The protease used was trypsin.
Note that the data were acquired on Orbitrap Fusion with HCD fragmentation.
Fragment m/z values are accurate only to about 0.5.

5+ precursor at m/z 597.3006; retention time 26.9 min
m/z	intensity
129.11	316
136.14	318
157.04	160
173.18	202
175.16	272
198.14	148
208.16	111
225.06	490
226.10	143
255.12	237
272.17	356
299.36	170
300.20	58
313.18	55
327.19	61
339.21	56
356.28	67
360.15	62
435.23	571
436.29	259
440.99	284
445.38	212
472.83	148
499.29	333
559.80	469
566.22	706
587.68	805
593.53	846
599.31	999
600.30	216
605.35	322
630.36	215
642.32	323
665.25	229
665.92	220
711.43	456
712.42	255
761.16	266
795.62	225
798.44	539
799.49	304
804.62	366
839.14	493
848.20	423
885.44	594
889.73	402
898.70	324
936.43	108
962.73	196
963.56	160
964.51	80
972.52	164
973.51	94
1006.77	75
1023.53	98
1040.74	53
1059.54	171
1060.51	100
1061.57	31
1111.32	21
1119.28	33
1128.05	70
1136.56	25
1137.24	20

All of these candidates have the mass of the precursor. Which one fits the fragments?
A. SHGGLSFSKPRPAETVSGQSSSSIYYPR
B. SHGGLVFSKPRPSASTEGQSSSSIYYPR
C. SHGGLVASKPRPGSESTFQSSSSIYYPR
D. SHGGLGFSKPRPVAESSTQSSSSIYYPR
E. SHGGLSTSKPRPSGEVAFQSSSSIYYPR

Choice D (SHGGLGFSKPRPVAESSTQSSSSIYYPR).

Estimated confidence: 0.99
Labelled peaks: 136.14 [Imm-Y] | 157.04 [y1-H2O] | 175.16 [y1] | 225.06 [b2] | 255.12 [y2-NH3 or b6++] | 272.17 [y2] | 339.21 [b4] | 356.28 [y5++] | 435.23 [y3] | 599.31 [b18+++] | 642.32 [b19+++] | 711.43 [y5] | 712.42 [y5 M+1] | 761.16 [b15++] | 798.44 [y6] | 799.49 [y6 M+1] | 804.62 [b16++] | 848.20 [b17++] | 885.44 [y7] | 898.70 [b18++] | 962.73 [b19++] | 972.52 [y8] | 973.51 [y8 M+1] | 1040.74 [b21-H2O++] | 1059.54 [y9] | 1060.51 [y9 M+1] | 1136.56 [b23++]